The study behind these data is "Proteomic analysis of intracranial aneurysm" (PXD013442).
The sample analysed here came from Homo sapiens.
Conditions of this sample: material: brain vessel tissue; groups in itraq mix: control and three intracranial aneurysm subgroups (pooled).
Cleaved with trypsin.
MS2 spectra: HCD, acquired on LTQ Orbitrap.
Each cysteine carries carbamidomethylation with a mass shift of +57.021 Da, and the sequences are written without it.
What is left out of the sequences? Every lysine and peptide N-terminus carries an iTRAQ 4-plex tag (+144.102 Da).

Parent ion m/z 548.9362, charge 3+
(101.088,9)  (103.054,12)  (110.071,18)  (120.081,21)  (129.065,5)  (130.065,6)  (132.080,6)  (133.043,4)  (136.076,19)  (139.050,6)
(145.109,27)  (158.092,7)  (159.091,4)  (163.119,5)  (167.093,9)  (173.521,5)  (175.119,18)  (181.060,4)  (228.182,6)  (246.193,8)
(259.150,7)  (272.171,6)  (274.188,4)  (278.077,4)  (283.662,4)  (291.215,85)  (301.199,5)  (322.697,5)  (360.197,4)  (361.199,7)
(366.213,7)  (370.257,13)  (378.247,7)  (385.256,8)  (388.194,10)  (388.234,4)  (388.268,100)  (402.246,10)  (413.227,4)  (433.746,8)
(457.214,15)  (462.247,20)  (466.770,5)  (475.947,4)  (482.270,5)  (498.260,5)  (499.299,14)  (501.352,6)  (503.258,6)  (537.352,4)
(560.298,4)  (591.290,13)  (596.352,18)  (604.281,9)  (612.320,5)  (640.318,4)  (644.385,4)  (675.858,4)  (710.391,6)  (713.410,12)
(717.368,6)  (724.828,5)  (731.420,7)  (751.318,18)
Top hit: RLTESYCETWR
Probability correct: 0.99
Mods: only the fixed ones | Calculated mass: 1643.7848 Da | Matched intensity: 24% | Backbone bonds with an ion: 7 of 10 | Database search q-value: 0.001 | From protein: Collagen alpha-1(XVIII) chain (COL18A1, P39060) | Protein's organism: Homo sapiens | Observed mass: 1643.787 Da | Order taken from the database: R1-E4
Peaks accounted for: tag ion 145.109; y3+ 462.247; immonium Y 136.076; y1+ 175.119; y5+ 751.318; y4+ 591.290; b5-H2O+ 713.410; y2+ 361.199; b5+ 731.420; y1-NH3+ 158.092; b5++ 366.213; b4++ 322.697; b4+ 644.385; immonium C(cam) 133.043; immonium W 159.091